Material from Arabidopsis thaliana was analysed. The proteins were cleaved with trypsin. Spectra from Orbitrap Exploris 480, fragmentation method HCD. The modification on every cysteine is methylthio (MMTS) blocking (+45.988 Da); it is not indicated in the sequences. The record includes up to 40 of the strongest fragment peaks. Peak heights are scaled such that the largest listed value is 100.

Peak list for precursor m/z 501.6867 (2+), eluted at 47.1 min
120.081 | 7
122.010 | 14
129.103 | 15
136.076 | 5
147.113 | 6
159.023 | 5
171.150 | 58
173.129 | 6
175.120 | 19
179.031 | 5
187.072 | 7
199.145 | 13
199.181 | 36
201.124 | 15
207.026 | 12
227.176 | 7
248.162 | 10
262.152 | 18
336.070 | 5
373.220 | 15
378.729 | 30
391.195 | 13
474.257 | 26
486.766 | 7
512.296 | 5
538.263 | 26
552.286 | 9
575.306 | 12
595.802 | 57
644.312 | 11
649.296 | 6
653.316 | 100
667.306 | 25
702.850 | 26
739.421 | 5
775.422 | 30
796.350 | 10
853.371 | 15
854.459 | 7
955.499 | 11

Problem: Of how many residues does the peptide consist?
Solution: 8 residues long.

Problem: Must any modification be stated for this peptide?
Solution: None.

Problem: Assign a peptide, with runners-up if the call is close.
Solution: CGEEFESR [firm]

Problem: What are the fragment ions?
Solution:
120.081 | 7 immonium F
122.010 | 14 a1
129.103 | 15 none
136.076 | 5 none
147.113 | 6 none
159.023 | 5 none
171.150 | 58 none
173.129 | 6 none
175.120 | 19 y1
179.031 | 5 a2
187.072 | 7 none
199.145 | 13 none
199.181 | 36 none
201.124 | 15 none
207.026 | 12 b2
227.176 | 7 none
248.162 | 10 none
262.152 | 18 y2
336.070 | 5 b3
373.220 | 15 none
378.729 | 30 none
391.195 | 13 y3
474.257 | 26 none
486.766 | 7 none
512.296 | 5 none
538.263 | 26 y4
552.286 | 9 none
575.306 | 12 none
595.802 | 57 none
644.312 | 11 none
649.296 | 6 y5-H2O
653.316 | 100 none
667.306 | 25 y5
702.850 | 26 none
739.421 | 5 none
775.422 | 30 none
796.350 | 10 y6
853.371 | 15 y7
854.459 | 7 none
955.499 | 11 none

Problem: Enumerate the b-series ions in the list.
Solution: b2 and b3.